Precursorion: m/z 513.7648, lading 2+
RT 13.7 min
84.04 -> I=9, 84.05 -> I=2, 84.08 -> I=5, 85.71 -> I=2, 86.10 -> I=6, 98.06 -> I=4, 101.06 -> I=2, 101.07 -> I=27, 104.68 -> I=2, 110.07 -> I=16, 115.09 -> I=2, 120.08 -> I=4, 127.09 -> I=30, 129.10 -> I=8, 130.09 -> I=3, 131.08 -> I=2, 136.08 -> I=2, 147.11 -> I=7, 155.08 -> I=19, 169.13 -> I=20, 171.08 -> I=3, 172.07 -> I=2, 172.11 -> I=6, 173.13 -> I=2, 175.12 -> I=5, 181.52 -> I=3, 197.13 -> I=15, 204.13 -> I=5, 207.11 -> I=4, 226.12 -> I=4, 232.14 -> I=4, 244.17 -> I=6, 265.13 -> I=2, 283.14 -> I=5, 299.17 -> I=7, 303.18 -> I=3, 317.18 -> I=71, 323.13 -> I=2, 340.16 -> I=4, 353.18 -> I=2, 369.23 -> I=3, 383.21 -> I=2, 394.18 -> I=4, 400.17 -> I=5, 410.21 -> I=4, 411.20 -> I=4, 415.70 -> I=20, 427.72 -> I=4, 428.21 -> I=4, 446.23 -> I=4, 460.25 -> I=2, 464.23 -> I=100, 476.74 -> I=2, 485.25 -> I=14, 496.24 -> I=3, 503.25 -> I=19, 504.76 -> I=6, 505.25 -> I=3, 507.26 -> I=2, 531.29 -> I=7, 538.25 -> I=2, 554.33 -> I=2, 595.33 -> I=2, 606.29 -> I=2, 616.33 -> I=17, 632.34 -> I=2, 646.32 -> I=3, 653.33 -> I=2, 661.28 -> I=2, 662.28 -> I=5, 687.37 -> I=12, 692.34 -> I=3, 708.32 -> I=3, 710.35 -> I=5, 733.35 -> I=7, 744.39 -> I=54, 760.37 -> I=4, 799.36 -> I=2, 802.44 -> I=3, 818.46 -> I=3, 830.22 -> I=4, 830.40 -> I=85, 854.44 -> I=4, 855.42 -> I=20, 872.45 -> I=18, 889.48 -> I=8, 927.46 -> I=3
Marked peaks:
mz,ion
175.12,y1 +R
460.25,y4 +STP
531.29,y5 +A
646.32,y6 +D
733.35,y7 +S
830.40,y8 +P
415.70,y8^2
927.46,y9 +P
464.23,y9^2
197.13,b2 +VP
496.24,b5 +PSD
169.13,a2
504.76,prec-H2O^2
505.25,prec-NH3^2
Hits:
- VPPSDASTPR (very strong)
Molecular formula: C43H71N13O16; Explained intensity: 34%; Bond coverage: 7 of 9; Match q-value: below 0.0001

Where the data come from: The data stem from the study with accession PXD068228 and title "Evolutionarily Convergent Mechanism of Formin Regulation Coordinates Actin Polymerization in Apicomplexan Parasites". Species sampled: Toxoplasma gondii ME49. Sample conditions: strain: ME49; extract: in-gel tryptic digest. Peptides were generated by digestion with trypsin. The spectra were recorded on Orbitrap Eclipse.